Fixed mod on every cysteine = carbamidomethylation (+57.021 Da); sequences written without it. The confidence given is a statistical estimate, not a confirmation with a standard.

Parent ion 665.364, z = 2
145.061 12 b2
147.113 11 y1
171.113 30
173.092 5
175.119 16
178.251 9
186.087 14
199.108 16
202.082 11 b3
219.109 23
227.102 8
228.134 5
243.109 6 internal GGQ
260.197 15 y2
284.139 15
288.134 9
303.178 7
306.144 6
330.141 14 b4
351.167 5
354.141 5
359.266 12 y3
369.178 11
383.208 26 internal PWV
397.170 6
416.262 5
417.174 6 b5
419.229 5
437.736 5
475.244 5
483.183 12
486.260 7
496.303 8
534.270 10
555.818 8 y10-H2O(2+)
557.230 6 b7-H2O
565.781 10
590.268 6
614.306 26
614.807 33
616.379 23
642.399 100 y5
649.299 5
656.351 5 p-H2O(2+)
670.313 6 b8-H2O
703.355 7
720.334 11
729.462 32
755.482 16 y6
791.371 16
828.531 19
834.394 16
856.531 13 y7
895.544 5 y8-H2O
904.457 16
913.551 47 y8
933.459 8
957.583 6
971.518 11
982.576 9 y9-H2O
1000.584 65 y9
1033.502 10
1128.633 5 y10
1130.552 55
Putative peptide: SGGQSGTIPWVLK, probability 99%
Monoisotopic mass: 1328.7089 Da; Bond coverage: 10 of 12; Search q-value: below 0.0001; Order not shown by the fragments: S1-G2, P9-W10
Apparently also in the isolation window: TPPELAADLMDR [z=2] - y1 175.119, b2 199.108, y4 534.270, y5 649.299, y6 720.334, y7 791.371, y8 904.457, y9 1033.502, y10 1130.552

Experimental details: The sample originates from Moorella thermoacetica ATCC 39073. Experimental condition: strain: ATCC 39073. The peptides come from proteins digested with trypsin. The spectra come from Orbitrap Fusion Lumos, and fragmentation was by HCD.